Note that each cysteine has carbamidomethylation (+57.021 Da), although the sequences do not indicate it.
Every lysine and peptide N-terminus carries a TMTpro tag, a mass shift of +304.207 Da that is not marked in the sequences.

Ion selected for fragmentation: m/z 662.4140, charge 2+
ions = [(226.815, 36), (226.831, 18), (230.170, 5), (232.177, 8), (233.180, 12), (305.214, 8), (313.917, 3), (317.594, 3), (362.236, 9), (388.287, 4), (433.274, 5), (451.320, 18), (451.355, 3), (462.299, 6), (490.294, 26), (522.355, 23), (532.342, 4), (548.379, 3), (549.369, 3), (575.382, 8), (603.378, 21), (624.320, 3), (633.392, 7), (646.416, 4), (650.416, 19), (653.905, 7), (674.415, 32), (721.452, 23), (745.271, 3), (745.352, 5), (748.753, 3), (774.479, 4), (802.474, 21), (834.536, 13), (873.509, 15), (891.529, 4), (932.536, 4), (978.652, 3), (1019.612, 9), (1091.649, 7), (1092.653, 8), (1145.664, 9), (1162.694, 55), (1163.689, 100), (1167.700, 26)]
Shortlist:
* GQLAQAK, 99%
Calculated monoisotopic mass: 1322.8167 Da
Error: -2.5 ppm
Explained intensity: 43%
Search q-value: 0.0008
Observed mass: 1322.813 Da
Fragment matches:
intact tag: 305.21
b1: 362.24
y1: 451.32
a2: 462.30
b2: 490.29
y2: 522.36
a3: 575.38
b3: 603.38
y3-NH3: 633.39
a4: 646.42
y3: 650.42
precursor-NH3++: 653.91
b4: 674.42
y4: 721.45
a5: 774.48
b5: 802.47
y5: 834.54
b6: 873.51

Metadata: Cleavage enzyme: trypsin. Instrument used: Orbitrap Fusion Lumos.